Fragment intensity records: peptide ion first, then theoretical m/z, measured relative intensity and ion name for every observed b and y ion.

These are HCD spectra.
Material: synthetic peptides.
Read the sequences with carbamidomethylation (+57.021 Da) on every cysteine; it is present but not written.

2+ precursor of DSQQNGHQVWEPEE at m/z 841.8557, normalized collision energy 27
[148.060 21] <y1>
[277.103 66] <y2>
[374.156 999] <y3>
[459.183 7] <b4>
[497.720 15] <b9++>
[503.198 49] <y4>
[590.760 22] <b10++>
[655.281 30] <b11++>
[689.278 13] <y5>
[703.808 17] <b12++>
[767.307 52] <b7>
[784.342 41] <y13++>
[895.365 100] <b8>
[994.434 201] <b9>
[1180.513 126] <b10>
[1309.556 308] <b11>

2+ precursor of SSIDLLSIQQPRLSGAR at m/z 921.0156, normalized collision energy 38
[175.071 176] <b2>
[175.119 400] <y1>
[288.155 52] <b3>
[303.178 70] <y3>
[390.210 62] <y4>
[403.182 571] <b4>
[503.294 120] <y5>
[506.786 58] <y9++>
[516.266 207] <b5>
[563.328 54] <y10++>
[606.844 51] <y11++>
[663.386 76] <y12++>
[719.928 999] <y13++>
[756.448 89] <y7>
[777.442 64] <y14++>
[1012.565 49] <y9>
[1125.649 45] <y10>
[1212.681 74] <y11>

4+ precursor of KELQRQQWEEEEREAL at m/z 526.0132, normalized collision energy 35
[132.102 933] <y1>
[203.139 137] <y2>
[219.134 14] <b5+++>
[258.145 107] <b2>
[328.198 55] <b5++>
[366.533 36] <b8+++>
[371.229 77] <b3>
[392.227 217] <b6++>
[409.547 17] <b9+++>
[456.257 810] <b7++>
[488.283 418] <y4>
[499.287 16] <b4>
[549.296 827] <b8++>
[590.624 106] <b13+++>
[613.817 693] <b9++>
[617.325 999] <y5>
[633.638 640] <b14+++>
[655.389 98] <b5>
[657.317 403] <b15+++>
[658.317 97] <y15+++>
[678.339 308] <b10++>
[742.860 96] <b11++>
[746.368 897] <y6>
[807.381 157] <b12++>
[875.411 612] <y7>
[911.506 99] <b7>
[949.953 63] <b14++>
[1004.453 52] <y8>
[1097.585 32] <b8>

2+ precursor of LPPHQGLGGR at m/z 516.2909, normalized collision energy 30
[175.119 42] <y1>
[211.144 115] <b2>
[308.197 7] <b3>
[362.696 146] <y7++>
[411.222 212] <y8++>
[445.256 8] <b4>
[459.267 86] <y5>
[459.749 999] <y9++>
[587.326 80] <y6>
[724.385 78] <y7>
[821.438 639] <y8>
[918.490 8] <y9>